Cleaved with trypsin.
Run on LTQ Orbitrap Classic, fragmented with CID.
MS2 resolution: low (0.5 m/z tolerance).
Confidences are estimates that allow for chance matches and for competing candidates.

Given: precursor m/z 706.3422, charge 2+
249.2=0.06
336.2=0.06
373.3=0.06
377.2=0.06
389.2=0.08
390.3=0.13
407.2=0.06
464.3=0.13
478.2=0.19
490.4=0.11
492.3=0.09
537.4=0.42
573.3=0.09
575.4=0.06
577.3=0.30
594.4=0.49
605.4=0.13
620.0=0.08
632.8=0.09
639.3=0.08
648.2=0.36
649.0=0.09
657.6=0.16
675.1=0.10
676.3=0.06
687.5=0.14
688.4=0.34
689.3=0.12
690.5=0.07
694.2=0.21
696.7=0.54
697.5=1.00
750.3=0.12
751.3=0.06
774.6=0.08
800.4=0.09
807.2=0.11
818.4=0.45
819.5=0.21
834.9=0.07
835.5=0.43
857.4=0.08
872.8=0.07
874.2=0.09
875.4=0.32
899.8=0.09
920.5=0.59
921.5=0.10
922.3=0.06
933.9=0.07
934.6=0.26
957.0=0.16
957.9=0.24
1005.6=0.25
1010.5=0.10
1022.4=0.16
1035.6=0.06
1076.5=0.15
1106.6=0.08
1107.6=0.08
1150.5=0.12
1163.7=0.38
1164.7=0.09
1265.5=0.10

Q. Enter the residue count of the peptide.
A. It contains 13 residues.

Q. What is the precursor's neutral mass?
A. Using (m/z − 1.00728) × 2, the mass is 1410.670 Da.

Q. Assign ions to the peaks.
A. 390.3 is y3 +QDK | 537.4 is y4 +F | 594.4 is y5 +G | 835.5 is y7 +QL | 934.6 is y8 +V | 1005.6 is y9 +A | 1076.5 is y10 +A | 336.2 is b3 +DGY | 407.2 is b4 +A | 478.2 is b5 +A | 577.3 is b6 +V | 818.4 is b8 +QL | 875.4 is b9 +G | 1022.4 is b10 +F | 1150.5 is b11 +Q | 1265.5 is b12 +D | 373.3 is y3-NH3 | 690.5 is y6-NH3 | 389.2 is b4-H2O | 688.4 is b7-NH3 | 800.4 is b8-H2O | 857.4 is b9-H2O | 697.5 is precursor-H2O^2+ | 689.3 is b7-NH3 13C | 819.5 is b8 13C

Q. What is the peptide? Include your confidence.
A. DGYAAVQLGFQDK - 0.99

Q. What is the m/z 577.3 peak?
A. That's b6 at m/z 577.3, in other words the first 6 residues (DGYAAV), charge 1+.